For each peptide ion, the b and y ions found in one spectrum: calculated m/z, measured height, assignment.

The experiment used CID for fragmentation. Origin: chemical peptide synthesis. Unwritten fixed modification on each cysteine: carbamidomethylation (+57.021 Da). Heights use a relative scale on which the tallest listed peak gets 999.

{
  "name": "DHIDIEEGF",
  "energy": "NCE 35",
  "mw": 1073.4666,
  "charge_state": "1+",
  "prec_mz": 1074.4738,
  "msms": [[852.373,999,"b7"],[723.331,818,"b6"],[909.395,734,"b8"],[594.277,524,"y5"],[594.288,524,"b5"],[481.193,455,"y4"],[481.204,455,"b4"],[366.177,190,"b3"],[959.447,132,"y8"],[822.388,94,"y7"],[709.304,30,"y6"],[352.150,8,"y3"]]
}

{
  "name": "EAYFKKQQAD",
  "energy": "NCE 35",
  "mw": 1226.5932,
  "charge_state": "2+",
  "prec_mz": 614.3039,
  "msms": [[514.264,999,"y8++"],[549.783,673,"y9++"],[717.389,483,"y6"],[864.457,432,"y7"],[589.294,381,"y5"],[547.785,271,"b9++"],[432.732,178,"y7++"],[448.237,130,"b7++"],[895.467,113,"b7"],[364.150,113,"b3"],[1027.521,110,"y8"],[767.409,80,"b6"],[512.267,78,"b8++"],[461.199,66,"y4"],[201.087,60,"b2"],[511.219,41,"b4"],[384.208,38,"b6++"],[333.140,36,"y3"],[639.314,32,"b5"],[205.082,29,"y2"],[359.198,27,"y6++"],[1023.526,16,"b8"],[320.160,4,"b5++"],[1098.558,3,"y9"],[1094.563,1,"b9"]]
}

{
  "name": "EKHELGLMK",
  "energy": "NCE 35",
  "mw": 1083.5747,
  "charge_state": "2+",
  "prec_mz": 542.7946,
  "msms": [[827.444,999,"y7"],[414.226,984,"y7++"],[478.273,227,"y8++"],[690.385,224,"y6"],[469.742,140,"b8++"],[561.343,131,"y5"],[448.259,122,"y4"],[938.476,116,"b8"],[258.145,99,"b2"],[807.436,62,"b7"],[404.222,48,"b7++"],[278.153,43,"y2"],[637.330,41,"b5"],[395.204,36,"b3"],[391.237,30,"y3"],[955.539,30,"y8"],[694.352,24,"b6"],[281.175,9,"y5++"],[347.680,8,"b6++"],[345.696,8,"y6++"],[319.169,4,"b5++"]]
}

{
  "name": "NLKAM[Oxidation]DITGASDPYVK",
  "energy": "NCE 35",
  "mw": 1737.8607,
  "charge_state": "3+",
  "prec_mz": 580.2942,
  "msms": [[836.415,999,"y8"],[469.235,996,"y9++"],[796.885,971,"b15++"],[452.234,900,"b8++"],[708.356,835,"y6"],[937.463,797,"y9"],[559.779,792,"b11++"],[802.413,563,"b7"],[516.263,441,"b10++"],[401.710,420,"b7++"],[574.302,420,"b5"],[506.297,390,"y4"],[617.293,360,"b12++"],[756.374,350,"y14++"],[621.324,341,"y5"],[689.329,330,"b6"],[480.745,325,"b9++"],[779.393,295,"y7"],[903.460,199,"b8"],[409.245,161,"y3"],[418.711,141,"y8++"],[228.134,99,"b2"],[345.168,65,"b6++"],[356.229,60,"b3"],[656.808,49,"y12++"],[692.327,45,"y13++"],[525.777,44,"y10++"],[390.200,36,"y7++"],[354.682,29,"y6++"],[960.482,26,"b9"],[246.181,25,"y2"],[427.266,24,"b4"],[812.916,23,"y15++"],[1031.519,19,"b10"],[205.126,17,"y3++"],[311.166,15,"y5++"],[287.655,7,"b5++"],[583.290,6,"y11++"],[214.137,5,"b4++"],[178.618,3,"b3++"],[1050.547,2,"y10"],[1233.578,1,"b12"]]
}

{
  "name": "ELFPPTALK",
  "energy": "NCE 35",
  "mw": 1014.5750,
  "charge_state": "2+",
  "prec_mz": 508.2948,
  "msms": [[626.387,999,"y6"],[313.697,451,"y6++"],[387.231,227,"y7++"],[773.456,214,"y7"],[529.334,207,"y5"],[390.202,89,"b3"],[243.134,82,"b2"],[331.234,62,"y3"],[260.197,14,"y2"],[432.282,10,"y4"],[869.477,10,"b8"],[584.308,10,"b5"],[147.113,7,"y1"],[487.255,6,"b4"],[443.773,6,"y8++"],[756.393,3,"b7"],[265.171,2,"y5++"],[685.356,2,"b6"],[886.540,1,"y8"]]
}

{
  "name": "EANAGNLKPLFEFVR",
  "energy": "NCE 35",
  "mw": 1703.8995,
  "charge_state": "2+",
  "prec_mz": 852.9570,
  "msms": [[907.504,999,"y7"],[1035.599,290,"y8"],[752.917,124,"y13++"],[1148.683,117,"y9"],[788.436,98,"y14++"],[1319.747,81,"y11"],[695.896,76,"y12++"],[660.377,53,"y11++"],[697.367,48,"y5"],[421.256,46,"y3"],[670.315,45,"b7"],[1262.726,44,"y10"],[550.298,39,"y4"],[810.451,34,"y6"],[1284.658,26,"b12"],[798.410,20,"b8"],[1530.795,16,"b14"],[1390.784,15,"y12"],[631.866,14,"y10++"],[557.231,12,"b6"],[443.188,12,"b5"],[315.130,10,"b3"],[386.167,9,"b4"],[518.303,8,"y8++"],[1155.616,8,"b11"],[454.255,8,"y7++"],[1008.547,7,"b10"],[895.463,5,"b9"],[1431.727,5,"b13"],[574.845,5,"y9++"],[716.367,4,"b13++"],[1504.827,3,"y13"],[274.187,3,"y2"],[578.311,2,"b11++"],[448.235,2,"b9++"],[1575.864,1,"y14"]]
}

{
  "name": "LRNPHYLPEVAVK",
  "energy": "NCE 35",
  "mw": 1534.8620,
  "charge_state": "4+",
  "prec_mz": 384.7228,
  "msms": [[560.799,999,"b9++"],[447.751,652,"b7++"],[317.218,527,"y3"],[374.201,398,"b9+++"],[416.287,242,"y4"],[331.187,203,"b8+++"],[407.224,149,"b10+++"],[610.333,117,"b10++"],[208.647,91,"y4++"],[246.181,80,"y2"],[528.298,55,"y9++"],[430.903,48,"b11+++"],[463.926,45,"b12+++"],[159.113,42,"y3++"],[321.695,39,"y6++"],[496.277,38,"b8++"],[147.113,36,"y1"],[270.192,30,"b2"],[378.237,25,"y7++"],[545.329,22,"y5"],[298.836,22,"b7+++"],[391.209,10,"b6++"],[481.288,9,"b4"],[352.534,8,"y9+++"],[261.142,8,"b6+++"],[309.677,5,"b5++"],[645.851,4,"b11++"],[642.382,3,"y6"],[781.410,3,"b6"],[273.168,3,"y5++"],[576.824,3,"y10++"],[192.621,2,"b3++"],[384.885,1,"y10+++"],[241.148,1,"b4++"],[894.494,1,"b7"],[618.347,1,"b5"],[695.385,1,"b12++"]]
}

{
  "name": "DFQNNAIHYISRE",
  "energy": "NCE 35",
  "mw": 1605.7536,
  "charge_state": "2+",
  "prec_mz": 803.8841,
  "msms": [[746.371,999,"y12++"],[667.341,863,"y5"],[730.357,607,"b12++"],[1216.575,565,"b10"],[1216.607,565,"y10"],[917.484,528,"y7"],[504.278,437,"y4"],[1103.490,403,"b9"],[940.427,402,"b8"],[391.161,357,"b3"],[391.194,357,"y3"],[988.521,350,"y8"],[690.284,265,"b6"],[1102.564,207,"y9"],[672.836,160,"y11++"],[608.791,143,"b10++"],[608.807,143,"y10++"],[505.204,122,"b4"],[619.247,58,"b5"],[551.786,40,"y9++"],[304.162,35,"y2"],[1303.607,31,"b11"],[1344.666,30,"y11"],[263.103,24,"b2"],[804.400,16,"y6"],[494.764,15,"y8++"],[459.246,13,"y7++"],[402.704,10,"y6++"],[652.307,8,"b11++"],[552.249,5,"b9++"],[1459.708,3,"b12"]]
}

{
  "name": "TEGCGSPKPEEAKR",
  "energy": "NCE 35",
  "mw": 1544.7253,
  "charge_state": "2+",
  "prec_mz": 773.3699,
  "msms": [[954.537,999,"y8"],[729.389,858,"y6"],[658.325,677,"y12++"],[1371.621,280,"b13"],[1098.590,174,"y10"],[503.294,126,"y4"],[1041.569,121,"y9"],[374.251,100,"y3"],[1043.446,90,"b10"],[857.484,83,"y7"],[629.814,74,"y11++"],[632.336,74,"y5"],[1172.489,52,"b11"],[817.351,39,"b8"],[689.256,37,"b7"],[549.799,36,"y10++"],[592.203,34,"b6"],[1315.642,32,"y12"],[448.150,30,"b4"],[722.846,19,"y13++"],[505.171,18,"b5"],[586.748,16,"b11++"],[622.267,13,"b12++"],[914.404,12,"b9"],[231.098,8,"b2"],[1258.621,8,"y11"],[1444.685,6,"y13"]]
}

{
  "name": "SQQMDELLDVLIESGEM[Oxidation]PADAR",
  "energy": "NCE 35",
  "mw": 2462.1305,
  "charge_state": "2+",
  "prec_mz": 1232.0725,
  "msms": [[1191.531,999,"y11"],[1078.447,943,"y10"],[1304.615,859,"y12"],[1188.557,722,"y21++"],[949.404,702,"y9"],[1518.710,512,"y14"],[1159.530,484,"b10"],[1272.614,457,"b11"],[862.372,384,"y8"],[1385.698,364,"b12"],[529.273,305,"y5"],[1934.872,302,"b17"],[1514.741,290,"b13"],[1631.795,264,"y15"],[1060.462,259,"b9"],[1060.498,259,"y19++"],[1403.683,251,"y13"],[945.435,202,"b8"],[1124.527,154,"y20++"],[676.308,154,"y6"],[1601.773,124,"b14"],[1787.837,103,"b16"],[805.351,80,"y7"],[832.351,79,"b7"],[1744.879,75,"y16"],[702.345,71,"y13++"],[816.401,50,"y15++"],[937.464,47,"y17++"],[719.266,44,"b6"],[1873.921,38,"y17"],[590.224,31,"b5"],[1988.948,29,"y18"],[596.269,27,"y11++"],[475.197,26,"b4"],[361.183,22,"y3"],[1658.794,10,"b15"]]
}

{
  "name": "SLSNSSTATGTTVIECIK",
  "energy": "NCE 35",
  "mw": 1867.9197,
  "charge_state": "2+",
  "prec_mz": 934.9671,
  "msms": [[1121.587,999,"y10"],[1020.539,826,"y9"],[1192.624,547,"y11"],[662.354,510,"y5"],[1293.672,380,"y12"],[1380.704,335,"y13"],[549.270,307,"y4"],[862.470,276,"y7"],[834.909,244,"y16++"],[1467.736,205,"y14"],[761.423,168,"y6"],[963.518,156,"y8"],[1320.664,134,"b14"],[748.347,118,"b8"],[420.228,117,"y3"],[1449.707,113,"b15"],[849.395,109,"b9"],[1207.580,97,"b13"],[1722.821,87,"b17"],[1007.464,64,"b11"],[677.310,57,"b7"],[576.262,45,"b6"],[489.230,43,"b5"],[791.393,40,"y15++"],[1609.737,32,"b16"],[906.416,29,"b10"],[1108.512,24,"b12"],[891.451,22,"y17++"],[1581.779,18,"y15"],[1668.811,16,"y16"],[402.198,13,"b4"],[734.372,12,"y14++"],[690.856,7,"y13++"],[561.297,7,"y10++"],[647.340,7,"y12++"],[288.155,3,"b3"],[260.197,1,"y2"]]
}

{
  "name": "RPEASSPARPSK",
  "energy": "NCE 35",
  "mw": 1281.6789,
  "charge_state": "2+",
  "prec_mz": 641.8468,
  "msms": [[568.794,999,"b11++"],[476.752,871,"b9++"],[1126.585,326,"y11"],[900.490,293,"y9"],[383.204,247,"b3"],[254.161,225,"b2"],[563.796,160,"y11++"],[1029.532,144,"y10"],[331.198,105,"y3"],[454.241,97,"b4"],[796.395,81,"b8"],[628.305,78,"b6"],[742.421,59,"y7"],[952.496,59,"b9"],[525.278,58,"b10++"],[541.273,49,"b5"],[655.389,41,"y6"],[725.358,16,"b7"],[829.453,16,"y8"],[558.336,15,"y5"],[363.182,11,"b7++"],[487.299,6,"y4"],[234.145,4,"y2"]]
}